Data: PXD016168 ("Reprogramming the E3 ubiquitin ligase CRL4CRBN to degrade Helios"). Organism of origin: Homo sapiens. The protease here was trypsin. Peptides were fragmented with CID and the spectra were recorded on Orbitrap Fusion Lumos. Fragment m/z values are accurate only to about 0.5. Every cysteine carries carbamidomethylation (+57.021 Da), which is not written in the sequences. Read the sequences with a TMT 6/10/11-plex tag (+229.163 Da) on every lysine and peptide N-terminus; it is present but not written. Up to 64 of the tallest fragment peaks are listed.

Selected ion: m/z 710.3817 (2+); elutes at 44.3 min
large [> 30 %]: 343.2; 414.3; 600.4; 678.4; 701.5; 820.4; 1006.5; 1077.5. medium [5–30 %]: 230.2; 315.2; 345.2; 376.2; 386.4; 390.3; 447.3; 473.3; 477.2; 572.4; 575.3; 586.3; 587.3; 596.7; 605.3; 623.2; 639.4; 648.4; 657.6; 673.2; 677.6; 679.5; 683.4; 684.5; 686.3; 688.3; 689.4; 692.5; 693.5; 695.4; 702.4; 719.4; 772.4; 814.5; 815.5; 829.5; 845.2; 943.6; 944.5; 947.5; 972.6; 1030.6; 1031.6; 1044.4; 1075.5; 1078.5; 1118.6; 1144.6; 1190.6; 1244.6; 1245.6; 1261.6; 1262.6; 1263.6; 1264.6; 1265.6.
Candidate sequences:
* LAWTAGNSNTR, firm, 99%
PTMs: only the fixed ones; Elemental formula: C58[13C]4H99N18[15N]O19; Calculated monoisotopic mass: 1418.7469 Da; Bond coverage: 10 of 10; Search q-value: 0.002; Protein: Non-selective voltage-gated ion channel VDAC1 (VDAC1, P21796); Organism: Homo sapiens; Observed mass: 1418.749 Da
Assignments: 315.2 a1+ | 343.2 b1+ | 386.4 a2+ | 390.3 y3+ | 414.3 b2+ | 477.2 y4+ | 572.4 a3+ | 600.4 b3+ | 648.4 y6+ | 683.4 b4-H2O+ | 719.4 y7+ | 772.4 b5+ | 820.4 y8+ | 829.5 b6+ | 943.6 b7+ | 944.5 b7+ isotope | 1006.5 y9+ | 1030.6 b8+ | 1031.6 b8+ isotope | 1077.5 y10+ | 1078.5 y10+ isotope | 1144.6 b9+ | 1245.6 b10+